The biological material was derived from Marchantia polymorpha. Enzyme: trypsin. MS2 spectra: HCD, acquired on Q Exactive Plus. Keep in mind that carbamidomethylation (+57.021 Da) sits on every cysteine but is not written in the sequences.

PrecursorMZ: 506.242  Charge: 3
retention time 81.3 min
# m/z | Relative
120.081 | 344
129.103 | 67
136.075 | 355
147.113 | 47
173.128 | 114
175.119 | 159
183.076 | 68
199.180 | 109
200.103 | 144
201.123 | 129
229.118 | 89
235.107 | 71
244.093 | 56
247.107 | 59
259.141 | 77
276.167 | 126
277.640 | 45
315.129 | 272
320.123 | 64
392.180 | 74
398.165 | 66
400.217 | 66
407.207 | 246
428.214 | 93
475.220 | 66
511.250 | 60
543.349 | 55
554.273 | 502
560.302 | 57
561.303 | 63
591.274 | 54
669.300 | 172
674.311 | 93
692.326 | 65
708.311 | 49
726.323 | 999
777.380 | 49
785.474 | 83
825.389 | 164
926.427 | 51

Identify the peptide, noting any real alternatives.
AQDLYTVGDFMTR
Confidence in the match: 99%
Competing matches: none close

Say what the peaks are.
120.081 immonium F; 136.075 immonium Y; 173.128 int(TV-CO); 175.119 y1; 183.076 b2-NH3; 200.103 b2; 201.123 int(TV); 229.118 int(DL); 244.093 int(QD); 259.141 y2-NH3; 276.167 y2; 277.640 y4(2+); 315.129 b3; 320.123 int(GDF); 392.180 int(DLY); 400.217 a4; 407.207 y3; 428.214 b4; 554.273 y4; 591.274 b5; 669.300 y5; 674.311 b6-H2O; 692.326 b6; 708.311 y6-H2O; 726.323 y6; 825.389 y7; 926.427 y8

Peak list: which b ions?
b2, b3, b4, b5 and b6.

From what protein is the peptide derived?
CBS domain-containing protein (AXG93_961s1140, A0A176VRD4), residues 93 to 105; the same sequence is also encoded elsewhere (other genes: 1).

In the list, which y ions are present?
y1, y2, y3, y4, y5, y6, y7 and y8.